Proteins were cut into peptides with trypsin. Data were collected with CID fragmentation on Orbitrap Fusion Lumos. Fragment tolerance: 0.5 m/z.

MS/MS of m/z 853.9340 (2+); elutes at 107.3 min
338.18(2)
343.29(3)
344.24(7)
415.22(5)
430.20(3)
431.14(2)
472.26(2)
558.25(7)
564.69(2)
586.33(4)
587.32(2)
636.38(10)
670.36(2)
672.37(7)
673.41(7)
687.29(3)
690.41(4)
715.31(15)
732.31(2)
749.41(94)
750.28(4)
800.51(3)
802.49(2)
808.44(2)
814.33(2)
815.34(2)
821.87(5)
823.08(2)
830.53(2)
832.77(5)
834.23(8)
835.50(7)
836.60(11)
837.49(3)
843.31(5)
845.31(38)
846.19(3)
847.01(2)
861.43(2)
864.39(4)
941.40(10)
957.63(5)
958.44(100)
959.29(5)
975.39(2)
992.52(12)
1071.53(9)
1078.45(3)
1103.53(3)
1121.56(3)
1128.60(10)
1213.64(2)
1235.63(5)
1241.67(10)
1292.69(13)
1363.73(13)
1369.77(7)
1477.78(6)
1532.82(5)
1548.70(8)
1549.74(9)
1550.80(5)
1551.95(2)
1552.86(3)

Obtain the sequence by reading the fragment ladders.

The precursor's neutral mass is 1705.853 Da, given m/z 853.9340 and charge 2+.

The y series is read from the C-terminus and starts from water plus a proton (19.018):
y2 338.18: +319.16 = a gap consistent with R + Y
y ion 636.38: +298.20 = an open gap
y ion 749.41: +113.03 = L/I
y ion 864.39: +114.98 = D
y ion 992.52: +128.13 = Q
y ion 1121.56: +129.04 = E
y ion 1235.63: +114.07 = N
y ion 1292.69: +57.06 = G
y ion 1363.73: +71.04 = A
Subtract the last y ion from the whole peptide (MH+): 343.13 = N with the terminal +229.16

Reading from the N-terminal end, the b series starts at a proton (1.007):
b1 344.24: +343.23 = N with the terminal +229.16
b2 415.22: +70.98 = A
b3 472.26: +57.04 = G
b4 586.33: +114.07 = N
b5 715.31: +128.98 = E
b6 843.31: +128.00 = Q
b7 958.44: +115.13 = D
b8 1071.53: +113.09 = L/I
b9 1128.60: +57.07 = G
b10 1241.67: +113.07 = L/I
b11 1369.77: +128.10 = Q
b12 1532.82: +163.05 = Y
Gap between the last b ion and the whole peptide (MH+, less water): 156.03 = R

The peptide matched here is (+229.16)-NAGNEQDLGIQYR; its mass is calculated as 1705.859 Da. These steps cannot tell L from I.

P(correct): 0.99
Annotated peaks: 338.18 -> y2 | 344.24 -> b1 | 415.22 -> b2 | 472.26 -> b3 | 586.33 -> b4 | 587.32 -> b4 iso1 | 636.38 -> y5 | 673.41 -> y12-H2O^2 | 715.31 -> b5 | 749.41 -> y6 | 750.28 -> y6 iso1 | 843.31 -> b6 | 845.31 -> precursor-H2O^2 | 864.39 -> y7 | 941.40 -> b7-NH3 | 958.44 -> b7 | 959.29 -> b7 iso1 | 992.52 -> y8 | 1071.53 -> b8 | 1103.53 -> y9-H2O | 1121.56 -> y9 | 1128.60 -> b9 | 1213.64 -> a10 | 1235.63 -> y10 | 1241.67 -> b10 | 1292.69 -> y11 | 1363.73 -> y12 | 1369.77 -> b11 | 1532.82 -> b12